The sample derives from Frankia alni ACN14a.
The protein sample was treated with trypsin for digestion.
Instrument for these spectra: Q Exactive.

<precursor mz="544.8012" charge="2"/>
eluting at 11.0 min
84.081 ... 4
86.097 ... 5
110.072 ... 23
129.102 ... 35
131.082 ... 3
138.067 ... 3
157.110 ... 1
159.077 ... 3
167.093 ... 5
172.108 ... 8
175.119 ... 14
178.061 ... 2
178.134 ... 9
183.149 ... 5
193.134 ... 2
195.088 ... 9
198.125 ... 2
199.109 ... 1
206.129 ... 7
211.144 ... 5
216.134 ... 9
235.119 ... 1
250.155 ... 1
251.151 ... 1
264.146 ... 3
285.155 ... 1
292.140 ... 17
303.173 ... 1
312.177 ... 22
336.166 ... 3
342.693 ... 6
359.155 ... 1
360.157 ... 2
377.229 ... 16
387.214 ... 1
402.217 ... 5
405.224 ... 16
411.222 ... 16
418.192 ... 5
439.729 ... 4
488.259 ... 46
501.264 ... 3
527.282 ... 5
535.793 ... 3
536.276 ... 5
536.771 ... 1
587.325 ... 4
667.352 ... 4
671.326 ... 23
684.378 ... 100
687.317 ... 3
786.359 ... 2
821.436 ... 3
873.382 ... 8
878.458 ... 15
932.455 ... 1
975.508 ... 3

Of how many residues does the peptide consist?
It has 10 residues.

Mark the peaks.
175.119 -> y1+, 488.259 -> y4+, 587.325 -> y5+, 684.378 -> y6+, 342.693 -> y6++, 821.436 -> y7+, 411.222 -> y7++, 878.458 -> y8+, 439.729 -> y8++, 975.508 -> y9+, 211.144 -> b2+, 405.224 -> b4+, 157.110 -> y1-H2O+, 667.352 -> y6-NH3+, 193.134 -> b2-H2O+, 250.155 -> b3-H2O+, 387.214 -> b4-H2O+, 183.149 -> a2+, 377.229 -> a4+, 535.793 -> p-H2O++, 167.093 -> int(GH-CO), 195.088 -> int(GH), 235.119 -> int(HP), 285.155 -> int(VGQ), 292.140 -> int(PGH), 86.097 -> imm(L/I), 110.072 -> imm(H)

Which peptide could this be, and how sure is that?
- LPGHPVGQQR [99%]

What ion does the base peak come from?
The ion y6+ accounts for m/z 684.378: the last 6 residues (PVGQQR), charge 1+.